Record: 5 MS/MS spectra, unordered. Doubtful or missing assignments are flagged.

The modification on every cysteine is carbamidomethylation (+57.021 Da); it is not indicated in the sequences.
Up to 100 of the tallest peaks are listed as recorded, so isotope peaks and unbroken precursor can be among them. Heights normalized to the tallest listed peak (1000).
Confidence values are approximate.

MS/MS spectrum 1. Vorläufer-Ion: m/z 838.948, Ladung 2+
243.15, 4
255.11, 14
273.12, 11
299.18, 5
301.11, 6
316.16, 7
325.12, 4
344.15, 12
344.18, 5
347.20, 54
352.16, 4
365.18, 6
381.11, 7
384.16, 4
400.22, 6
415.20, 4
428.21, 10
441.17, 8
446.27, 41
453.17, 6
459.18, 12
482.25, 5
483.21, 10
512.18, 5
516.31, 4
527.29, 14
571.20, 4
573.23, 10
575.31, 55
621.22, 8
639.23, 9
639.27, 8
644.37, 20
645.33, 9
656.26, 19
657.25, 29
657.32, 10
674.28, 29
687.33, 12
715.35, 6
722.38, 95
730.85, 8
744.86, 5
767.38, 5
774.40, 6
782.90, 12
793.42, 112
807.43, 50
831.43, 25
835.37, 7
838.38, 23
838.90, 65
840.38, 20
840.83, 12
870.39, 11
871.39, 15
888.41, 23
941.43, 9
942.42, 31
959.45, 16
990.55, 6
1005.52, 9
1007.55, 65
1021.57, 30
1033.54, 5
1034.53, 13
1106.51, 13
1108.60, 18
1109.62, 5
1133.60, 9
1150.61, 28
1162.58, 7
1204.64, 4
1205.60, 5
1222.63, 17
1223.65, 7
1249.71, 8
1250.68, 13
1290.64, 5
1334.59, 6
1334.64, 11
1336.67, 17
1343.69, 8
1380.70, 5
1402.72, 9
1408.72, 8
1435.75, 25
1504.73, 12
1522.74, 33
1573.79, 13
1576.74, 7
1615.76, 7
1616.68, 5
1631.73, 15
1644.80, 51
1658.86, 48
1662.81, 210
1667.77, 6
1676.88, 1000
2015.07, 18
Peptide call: LQGEVEK(hib)YQQLQK
P(correct): 0.40
Neutral mass: 1675.881 Da
Peak assignments: a4 (400.22) | b4 (428.21) | y4 (516.31) | b5 (527.29) | y5 (644.37) | b10^2 (645.33) | y6 (807.43) | y7 (1021.57) | y8-NH3 (1133.60) | y8 (1150.61) | b11 (1402.72) | y11 (1435.75) | precursor (1676.88)

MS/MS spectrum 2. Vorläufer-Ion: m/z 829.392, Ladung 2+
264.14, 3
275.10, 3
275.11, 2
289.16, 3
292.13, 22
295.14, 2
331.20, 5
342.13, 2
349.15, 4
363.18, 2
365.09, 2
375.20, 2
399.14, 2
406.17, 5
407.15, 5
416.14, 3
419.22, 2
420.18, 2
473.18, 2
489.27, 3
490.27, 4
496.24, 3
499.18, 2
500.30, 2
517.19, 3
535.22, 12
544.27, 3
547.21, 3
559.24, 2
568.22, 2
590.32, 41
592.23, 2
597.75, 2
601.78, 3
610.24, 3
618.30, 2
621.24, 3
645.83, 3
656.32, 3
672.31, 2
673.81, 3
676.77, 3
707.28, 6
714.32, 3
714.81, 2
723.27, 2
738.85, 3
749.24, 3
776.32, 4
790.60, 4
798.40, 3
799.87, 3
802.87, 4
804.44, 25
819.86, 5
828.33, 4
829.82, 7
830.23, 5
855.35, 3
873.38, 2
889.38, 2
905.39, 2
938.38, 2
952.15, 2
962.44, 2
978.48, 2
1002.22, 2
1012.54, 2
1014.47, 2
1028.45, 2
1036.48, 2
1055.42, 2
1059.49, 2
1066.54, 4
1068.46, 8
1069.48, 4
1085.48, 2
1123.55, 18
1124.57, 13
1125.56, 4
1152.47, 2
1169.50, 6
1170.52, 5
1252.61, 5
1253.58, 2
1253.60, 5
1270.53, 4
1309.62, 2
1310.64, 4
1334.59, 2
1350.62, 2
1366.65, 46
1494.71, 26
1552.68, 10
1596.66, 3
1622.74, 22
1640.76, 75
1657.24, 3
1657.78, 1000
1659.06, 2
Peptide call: YQGGEGDFK(hib)TTGPSK
P(correct): 0.40
Neutral mass: 1656.769 Da
Peak assignments: b2-NH3 (275.10) | b2 (292.13) | y3 (331.20) | b3 (349.15) | b4 (406.17) | y5 (489.27) | b5 (535.22) | y6 (590.32) | b6 (592.23) | y11-NH3^2 (618.30) | y14-H2O^2 (738.85) | y7 (804.44) | y9 (1066.54) | b9 (1068.46) | y10 (1123.55) | b10-NH3 (1152.47) | b10 (1169.50) | y11 (1252.61) | y11 isotope (1253.60) | y12 (1309.62) | y13 (1366.65) | y14 (1494.71) | precursor (1657.78)

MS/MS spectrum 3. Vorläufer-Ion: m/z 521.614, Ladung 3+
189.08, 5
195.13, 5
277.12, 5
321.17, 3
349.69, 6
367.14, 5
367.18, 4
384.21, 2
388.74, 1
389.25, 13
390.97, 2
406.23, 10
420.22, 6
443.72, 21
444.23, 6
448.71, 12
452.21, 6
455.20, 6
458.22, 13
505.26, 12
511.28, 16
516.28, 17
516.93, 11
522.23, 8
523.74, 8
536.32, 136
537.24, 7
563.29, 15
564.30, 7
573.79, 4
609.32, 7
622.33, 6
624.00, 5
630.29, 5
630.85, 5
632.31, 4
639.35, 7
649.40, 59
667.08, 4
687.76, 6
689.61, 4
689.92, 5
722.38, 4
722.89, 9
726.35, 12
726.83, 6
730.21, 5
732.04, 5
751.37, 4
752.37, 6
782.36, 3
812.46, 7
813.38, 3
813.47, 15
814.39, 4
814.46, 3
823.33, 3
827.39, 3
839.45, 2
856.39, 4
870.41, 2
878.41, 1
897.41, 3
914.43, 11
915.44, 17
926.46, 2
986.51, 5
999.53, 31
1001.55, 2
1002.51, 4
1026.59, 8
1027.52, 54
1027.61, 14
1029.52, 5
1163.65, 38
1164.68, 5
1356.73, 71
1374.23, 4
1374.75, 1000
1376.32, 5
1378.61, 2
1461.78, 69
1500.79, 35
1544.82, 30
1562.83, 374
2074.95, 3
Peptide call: TSPNHK(hib)YIFTLR
P(correct): 0.90
Modifications: hydroxyisobutyrylation on K6
Molecular formula: C72H111N19O20
Theoretical neutral mass: 1561.8253 Da
Neutral mass: 1561.820 Da
Peak assignments: y3^2 (195.13) | b6-H2O^2 (367.18) | y3 (389.25) | b7-H2O^2 (448.71) | b8-H2O^2 (505.26) | y4 (536.32) | b5 (537.24) | internal PNHK(hib) (563.29) | y9^2 (639.35) | y5 (649.40) | b6 (751.37) | y6 (812.46) | b7-NH3 (897.41) | b7 (914.43) | a8 (999.53) | y7 (1026.59) | b8 (1027.52) | y8 (1163.65) | y10-H2O (1356.73) | y10 (1374.75) | y11 (1461.78) | precursor (1562.83)

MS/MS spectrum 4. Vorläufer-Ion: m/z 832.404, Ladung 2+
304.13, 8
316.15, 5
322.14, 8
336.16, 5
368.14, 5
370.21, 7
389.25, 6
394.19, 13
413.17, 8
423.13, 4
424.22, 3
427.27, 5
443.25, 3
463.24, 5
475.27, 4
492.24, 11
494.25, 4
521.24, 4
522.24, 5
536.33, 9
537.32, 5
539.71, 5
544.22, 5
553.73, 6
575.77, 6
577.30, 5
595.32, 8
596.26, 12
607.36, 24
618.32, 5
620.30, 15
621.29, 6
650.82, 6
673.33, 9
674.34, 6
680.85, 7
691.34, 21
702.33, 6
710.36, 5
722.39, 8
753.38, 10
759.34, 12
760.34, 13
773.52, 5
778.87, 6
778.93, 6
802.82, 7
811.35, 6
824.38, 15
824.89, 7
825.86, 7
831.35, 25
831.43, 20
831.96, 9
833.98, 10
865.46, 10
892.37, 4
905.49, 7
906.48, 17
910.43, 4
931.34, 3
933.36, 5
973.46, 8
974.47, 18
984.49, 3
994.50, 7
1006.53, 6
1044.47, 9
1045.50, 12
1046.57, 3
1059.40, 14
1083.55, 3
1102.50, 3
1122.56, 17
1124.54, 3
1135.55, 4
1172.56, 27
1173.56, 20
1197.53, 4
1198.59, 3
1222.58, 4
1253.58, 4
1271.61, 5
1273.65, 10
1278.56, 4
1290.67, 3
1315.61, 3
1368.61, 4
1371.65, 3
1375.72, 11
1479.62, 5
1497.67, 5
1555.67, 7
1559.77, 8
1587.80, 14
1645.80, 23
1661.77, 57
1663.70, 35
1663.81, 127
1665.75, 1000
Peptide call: ASYAVQAK(hib)YGDYNK
P(correct): 0.40
Neutral mass: 1662.793 Da
Peak assignments: b3-H2O (304.13) | b3 (322.14) | y3 (424.22) | b5 (492.24) | y4-H2O (521.24) | y5 (596.26) | b6 (620.30) | b7-H2O (673.33) | b7 (691.34) | b12^2 (702.33) | y12^2 (753.38) | y6 (759.34) | b8 (905.49) | y7 (973.46) | y9 (1172.56) | y9 isotope (1173.56) | b11-H2O (1222.58) | y10 (1271.61)

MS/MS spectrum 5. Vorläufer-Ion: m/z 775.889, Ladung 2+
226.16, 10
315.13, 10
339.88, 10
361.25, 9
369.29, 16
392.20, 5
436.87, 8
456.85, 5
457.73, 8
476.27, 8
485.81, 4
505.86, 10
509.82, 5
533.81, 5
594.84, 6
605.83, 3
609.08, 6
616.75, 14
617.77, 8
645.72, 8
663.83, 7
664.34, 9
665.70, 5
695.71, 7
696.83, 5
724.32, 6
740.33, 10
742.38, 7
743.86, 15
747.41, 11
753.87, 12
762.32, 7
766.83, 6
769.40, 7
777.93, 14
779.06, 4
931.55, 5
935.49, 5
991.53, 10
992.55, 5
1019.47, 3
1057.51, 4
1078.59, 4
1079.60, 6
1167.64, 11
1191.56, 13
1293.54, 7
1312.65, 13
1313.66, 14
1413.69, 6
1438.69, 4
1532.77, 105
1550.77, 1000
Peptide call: HTSFSSDVK(hib)DLTK
P(correct): 0.20
Alternative assignments: HTSFSSDVKDLTK(hib), probability 0.20
Neutral mass: 1549.763 Da
Peak assignments for the leading candidate: y4 (476.27) | b7 (762.32) | y8 (991.53) | b9-H2O (1057.51) | y11 (1312.65) | y12 (1413.69) | precursor (1550.77)

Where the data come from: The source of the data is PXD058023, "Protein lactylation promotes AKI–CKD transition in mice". Sample organism: Mus musculus. Cleavage enzyme: trypsin. Tandem mass spectra were obtained on timsTOF Pro. Peaks come from MaxQuant's processed lists, in which most multiply charged fragments are given as 1+.